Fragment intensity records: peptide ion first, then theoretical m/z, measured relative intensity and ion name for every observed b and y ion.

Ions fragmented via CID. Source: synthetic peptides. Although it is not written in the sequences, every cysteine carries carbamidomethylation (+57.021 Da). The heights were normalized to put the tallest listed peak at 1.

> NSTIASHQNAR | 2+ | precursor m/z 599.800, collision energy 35
202.08, 0.13 (b2+)
246.16, 0.06 (y2+)
303.13, 0.04 (b3+)
313.16, 0.11 (y5++)
356.68, 0.01 (y6++)
360.20, 0.07 (y3+)
392.20, 0.13 (y7++)
416.21, 0.12 (b4+)
420.20, 0.01 (b8++)
487.25, 0.14 (b5+)
488.26, 0.31 (y4+)
499.26, 0.80 (y9++)
512.74, 0.06 (b10++)
542.78, 0.25 (y10++)
574.28, 0.10 (b6+)
625.32, 0.41 (y5+)
712.35, 0.72 (y6+)
783.39, 1.00 (y7+)
839.40, 0.14 (b8+)
896.47, 0.48 (y8+)
953.44, 0.15 (b9+)
997.52, 0.15 (y9+)
1024.48, 0.05 (b10+)

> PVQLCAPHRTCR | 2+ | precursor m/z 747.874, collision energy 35
325.19, 1.00 (b3+)
335.15, 0.14 (y2+)
413.71, 0.05 (y6++)
436.20, 0.44 (y3+)
438.27, 0.25 (b4+)
449.23, 0.07 (y7++)
452.23, 0.01 (b8++)
529.24, 0.14 (y8++)
530.28, 0.05 (b9++)
585.78, 0.22 (y9++)
592.30, 0.09 (y4+)
598.30, 0.23 (b5+)
649.81, 0.35 (y10++)
669.34, 0.71 (b6+)
699.35, 0.30 (y11++)
729.36, 0.28 (y5+)
766.39, 0.63 (b7+)
826.41, 0.35 (y6+)
897.45, 0.20 (y7+)
903.45, 0.15 (b8+)
1057.48, 0.12 (y8+)
1059.55, 0.36 (b9+)
1160.60, 0.13 (b10+)
1170.56, 0.10 (y9+)
1298.62, 0.03 (y10+)
1320.63, 0.31 (b11+)

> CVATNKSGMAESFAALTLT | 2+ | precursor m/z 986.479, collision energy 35
331.14, 0.05 (b3+)
334.20, 0.03 (y3+)
432.19, 0.04 (b4+)
447.28, 0.05 (y4+)
475.22, 0.02 (b9++)
510.73, 0.04 (b10++)
518.32, 0.08 (y5+)
546.23, 0.05 (b5+)
575.26, 0.03 (b11++)
589.36, 0.16 (y6+)
618.77, 0.03 (b12++)
674.33, 0.14 (b6+)
692.31, 0.11 (b13++)
713.87, 0.03 (y14++)
727.82, 0.13 (b14++)
736.42, 0.09 (y7+)
761.36, 0.22 (b7+)
763.34, 0.41 (b15++)
770.89, 0.20 (y15++)
818.38, 0.17 (b8+)
819.88, 0.51 (b16++)
821.41, 0.22 (y16++)
823.46, 0.13 (y8+)
856.93, 0.23 (y17++)
870.41, 1.00 (b17++)
906.46, 0.12 (y18++)
926.95, 0.74 (b18++)
949.42, 0.33 (b9+)
952.50, 0.08 (y9+)
1020.46, 0.22 (b10+)
1023.54, 0.08 (y10+)
1149.50, 0.32 (b11+)
1154.58, 0.03 (y11+)
1211.60, 0.04 (y12+)
1236.53, 0.13 (b12+)
1298.63, 0.11 (y13+)
1383.60, 0.23 (b13+)
1426.72, 0.06 (y14+)
1454.64, 0.28 (b14+)
1525.68, 0.25 (b15+)
1540.77, 0.04 (y15+)
1638.76, 0.20 (b16+)
1641.82, 0.05 (y16+)
1712.85, 0.02 (y17+)
1739.81, 0.01 (b17+)

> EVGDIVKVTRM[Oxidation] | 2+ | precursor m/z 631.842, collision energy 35
229.12, 0.04 (b2+)
286.14, 0.05 (b3+)
322.15, 0.05 (y2+)
325.69, 0.04 (y5++)
371.21, 0.01 (b7++)
375.22, 0.02 (y6++)
401.17, 0.08 (b4+)
423.20, 0.40 (y3+)
431.76, 0.23 (y7++)
471.27, 0.04 (b9++)
489.28, 0.06 (y8++)
514.25, 0.21 (b5+)
517.79, 0.64 (y9++)
522.27, 0.50 (y4+)
549.32, 1.00 (b10++)
567.32, 0.73 (y10++)
613.32, 0.52 (b6+)
650.37, 0.62 (y5+)
741.41, 0.04 (b7+)
749.43, 0.51 (y6+)
840.48, 0.13 (b8+)
862.52, 0.19 (y7+)
941.53, 0.04 (b9+)
977.54, 0.01 (y8+)
1034.57, 0.30 (y9+)
1097.63, 0.08 (b10+)

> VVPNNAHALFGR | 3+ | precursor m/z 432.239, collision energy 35
175.12, 0.01 (y1+)
190.11, 0.01 (y3++)
199.14, 0.23 (b2+)
232.14, 0.01 (y2+)
282.17, 0.01 (y5++)
296.20, 0.01 (b3+)
366.69, 1.00 (b7++)
379.21, 0.01 (y3+)
386.22, 0.01 (y7++)
402.21, 0.01 (b8++)
410.24, 0.01 (b4+)
458.75, 0.01 (b9++)
492.29, 0.01 (y4+)
500.26, 0.01 (y9++)
524.28, 0.01 (b5+)
532.29, 0.01 (b10++)
560.80, 0.01 (b11++)
563.33, 0.01 (y5+)
595.32, 0.01 (b6+)
598.32, 0.01 (y11++)
700.39, 0.01 (y6+)
732.38, 0.01 (b7+)
771.43, 0.01 (y7+)
803.42, 0.01 (b8+)
885.47, 0.01 (y8+)

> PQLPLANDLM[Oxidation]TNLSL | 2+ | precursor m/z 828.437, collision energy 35
332.22, 0.10 (y3+)
339.20, 0.70 (b3+)
436.26, 0.07 (b4+)
446.26, 0.08 (y4+)
547.31, 0.28 (y5+)
549.34, 0.89 (b5+)
620.38, 0.90 (b6+)
694.34, 0.39 (y6+)
734.42, 0.79 (b7+)
807.43, 0.18 (y7+)
849.45, 0.27 (b8+)
922.46, 0.46 (y8+)
962.53, 0.62 (b9+)
1036.50, 0.66 (y9+)
1107.54, 1.00 (y10+)
1109.57, 0.75 (b10+)
1210.61, 0.30 (b11+)
1220.62, 0.02 (y11+)
1317.67, 0.84 (y12+)
1324.66, 0.40 (b12+)
1430.76, 0.01 (y13+)
1437.74, 0.31 (b13+)
1524.77, 0.01 (b14+)

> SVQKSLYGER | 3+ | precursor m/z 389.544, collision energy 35
175.12, 0.01 (y1+)
181.10, 0.01 (y3++)
187.11, 0.13 (b2+)
222.13, 0.01 (b4++)
262.63, 0.08 (y4++)
265.65, 0.01 (b5++)
304.16, 0.02 (y2+)
315.17, 0.01 (b3+)
319.17, 0.01 (y5++)
322.19, 0.04 (b6++)
361.18, 0.14 (y3+)
403.72, 0.03 (b7++)
426.73, 0.04 (y7++)
432.23, 0.01 (b8++)
443.26, 0.01 (b4+)
490.76, 1.00 (y8++)
496.76, 0.01 (b9++)
524.25, 0.10 (y4+)
530.29, 0.01 (b5+)
540.30, 0.01 (y9++)
637.33, 0.01 (y5+)
643.38, 0.04 (b6+)
724.36, 0.01 (y6+)
806.44, 0.01 (b7+)
863.46, 0.01 (b8+)

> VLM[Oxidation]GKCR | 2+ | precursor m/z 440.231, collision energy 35
175.12, 0.09 (y1+)
213.16, 0.15 (b2+)
260.64, 0.01 (y4++)
273.16, 0.01 (b5++)
334.15, 1.00 (y5++)
335.15, 0.16 (y2+)
353.17, 0.04 (b6++)
360.20, 0.10 (b3+)
390.70, 0.62 (y6++)
417.22, 0.13 (b4+)
463.24, 0.05 (y3+)
520.27, 0.46 (y4+)
545.31, 0.06 (b5+)
667.30, 0.57 (y5+)
705.34, 0.04 (b6+)
780.39, 0.05 (y6+)

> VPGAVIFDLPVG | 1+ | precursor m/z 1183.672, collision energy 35
385.24, 0.01 (y4+)
424.26, 0.01 (b5+)
500.27, 0.01 (y5+)
537.34, 0.05 (b6+)
647.34, 0.01 (y6+)
684.41, 0.05 (b7+)
760.42, 0.02 (y7+)
799.43, 0.25 (b8+)
859.49, 0.01 (y8+)
912.52, 1.00 (b9+)
930.53, 0.01 (y9+)
987.55, 0.01 (y10+)
1009.57, 0.06 (b10+)
1084.60, 0.02 (y11+)
1108.64, 0.26 (b11+)

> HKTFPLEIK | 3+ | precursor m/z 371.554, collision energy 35
147.11, 0.11 (y1+)
184.11, 0.02 (b3++)
195.12, 0.01 (y3++)
251.67, 0.01 (y4++)
257.64, 0.18 (b4++)
260.20, 0.69 (y2+)
266.16, 0.06 (b2+)
300.19, 0.84 (y5++)
306.17, 0.15 (b5++)
362.71, 0.21 (b6++)
373.73, 0.01 (y6++)
389.24, 0.11 (y3+)
424.25, 0.01 (y7++)
427.23, 1.00 (b7++)
483.77, 0.14 (b8++)
488.30, 0.04 (y8++)
502.32, 0.26 (y4+)
514.28, 0.16 (b4+)
599.38, 0.36 (y5+)
611.33, 0.01 (b5+)
724.41, 0.01 (b6+)
746.44, 0.01 (y6+)
847.49, 0.01 (y7+)
853.46, 0.02 (b7+)

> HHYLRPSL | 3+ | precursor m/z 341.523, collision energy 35
110.07, 0.04 (imm. H)
132.10, 0.14 (y1+)
138.07, 0.02 (b2++)
219.13, 0.16 (y2+)
275.13, 0.37 (b2+)
276.14, 0.19 (b4++)
293.19, 0.06 (y5++)
316.19, 0.13 (y3+)
354.19, 0.22 (b5++)
374.72, 0.14 (y6++)
402.72, 0.05 (b6++)
438.19, 0.17 (b3+)
443.25, 0.02 (y7++)
446.23, 1.00 (b7++)
472.29, 0.29 (y4+)
551.27, 0.04 (b4+)
585.37, 0.08 (y5+)
748.44, 0.01 (y6+)

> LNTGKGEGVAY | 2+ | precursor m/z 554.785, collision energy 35
182.08, 0.23 (y1+)
228.13, 0.24 (b2+)
253.12, 0.55 (y2+)
286.16, 0.01 (b6++)
329.18, 0.09 (b3+)
352.19, 0.01 (y3+)
386.20, 0.01 (b4+)
409.21, 0.07 (y4+)
428.73, 0.04 (b9++)
441.22, 0.09 (y9++)
464.25, 0.45 (b10++)
498.24, 0.06 (y10++)
514.30, 0.07 (b5+)
538.25, 0.01 (y5+)
571.32, 0.01 (b6+)
595.27, 0.04 (y6+)
700.36, 0.16 (b7+)
723.37, 0.03 (y7+)
757.38, 0.03 (b8+)
780.39, 0.27 (y8+)
856.45, 1.00 (b9+)
881.44, 0.73 (y9+)
927.49, 0.52 (b10+)
995.48, 0.03 (y10+)